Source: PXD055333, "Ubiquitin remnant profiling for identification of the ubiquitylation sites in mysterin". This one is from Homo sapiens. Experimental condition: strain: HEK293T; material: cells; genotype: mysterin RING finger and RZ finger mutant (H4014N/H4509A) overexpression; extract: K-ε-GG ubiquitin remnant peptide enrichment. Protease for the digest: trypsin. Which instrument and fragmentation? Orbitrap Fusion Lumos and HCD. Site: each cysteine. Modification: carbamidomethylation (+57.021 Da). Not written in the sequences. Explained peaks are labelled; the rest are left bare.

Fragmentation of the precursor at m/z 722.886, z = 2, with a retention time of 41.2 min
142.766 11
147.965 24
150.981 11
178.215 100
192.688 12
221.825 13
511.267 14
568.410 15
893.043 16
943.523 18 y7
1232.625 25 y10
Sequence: LVSSDPEINTK(+114.04)K (prob. 55%); LVSSDPEINTKK(+114.04) (prob. 5%)